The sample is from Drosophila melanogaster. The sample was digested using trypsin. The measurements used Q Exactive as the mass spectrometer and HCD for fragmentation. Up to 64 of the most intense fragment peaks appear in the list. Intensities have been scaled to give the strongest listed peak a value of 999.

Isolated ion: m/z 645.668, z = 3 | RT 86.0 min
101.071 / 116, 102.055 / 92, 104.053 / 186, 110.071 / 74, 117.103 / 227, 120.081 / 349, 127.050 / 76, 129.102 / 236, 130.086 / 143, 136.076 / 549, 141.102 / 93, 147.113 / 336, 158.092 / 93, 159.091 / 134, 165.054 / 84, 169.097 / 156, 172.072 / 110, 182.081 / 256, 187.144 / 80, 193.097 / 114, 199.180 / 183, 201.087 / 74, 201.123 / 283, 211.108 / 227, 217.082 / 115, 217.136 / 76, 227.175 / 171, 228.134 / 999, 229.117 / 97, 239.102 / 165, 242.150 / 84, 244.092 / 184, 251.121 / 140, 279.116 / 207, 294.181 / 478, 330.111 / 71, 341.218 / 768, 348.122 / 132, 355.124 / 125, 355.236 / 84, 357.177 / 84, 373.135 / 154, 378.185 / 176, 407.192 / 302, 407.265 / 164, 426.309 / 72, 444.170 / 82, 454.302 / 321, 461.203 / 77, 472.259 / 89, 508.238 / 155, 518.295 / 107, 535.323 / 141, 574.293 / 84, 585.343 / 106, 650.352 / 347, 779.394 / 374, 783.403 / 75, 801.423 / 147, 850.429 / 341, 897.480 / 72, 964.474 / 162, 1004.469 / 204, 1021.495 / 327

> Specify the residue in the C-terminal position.
Lysine (K)

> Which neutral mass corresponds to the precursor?
The m/z less the proton mass (1.00728), all multiplied by 3, is 1933.982 Da.

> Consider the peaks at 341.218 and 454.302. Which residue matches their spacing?
Here the gap is 113.084, a match for leucine or isoleucine (L/I) with its residue mass of 113.084.

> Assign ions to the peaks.
101.07 → Imm-Q
102.06 → Imm-E
104.05 → Imm-M
120.08 → Imm-F
129.10 → y(1)-H2O
130.09 → y(1)-NH3
147.11 → y(1)
172.07 → int. GN
199.18 → int. LI-CO
201.09 → int. AE
201.12 → int. DL-CO
211.11 → b(2)-NH3
217.08 → int. TD
227.18 → int. LI
228.13 → b(2)
229.12 → int. DL
242.15 → int. QL
244.09 → int. DQ
294.18 → y(2)
330.11 → int. MTD-H2O
341.22 → b(3)
348.12 → int. MTD
355.12 → int. EDQ-H2O
355.24 → int. QLI
357.18 → int. DQI
373.14 → int. EDQ
407.27 → y(3)
426.31 → a(4)
444.17 → int. AEDQ
454.30 → b(4)
461.20 → int. IMTD
518.30 → y(4)-NH3
535.32 → y(4)
585.34 → b(5)
650.35 → y(5)
779.39 → y(6)
783.40 → b(7)-H2O
801.42 → b(7)
850.43 → y(7)
897.48 → b(8)-NH3
964.47 → y(8)
1004.47 → y(9)-NH3
1021.50 → y(9)

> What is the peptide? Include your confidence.
VQLIMTDLGNAEDQIFK
How sure: very strong

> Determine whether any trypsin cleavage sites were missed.
The peptide contains none.

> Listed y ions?
y1, y2, y3, y4, y5, y6, y7, y8 and y9.

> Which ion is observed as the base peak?
m/z 228.134, ion b(2), the first 2 residues (VQ), charge 1+.

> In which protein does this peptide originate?
5'-3' exoribonuclease 2 homolog (Rat1, Q9VM71), residues 391 to 407.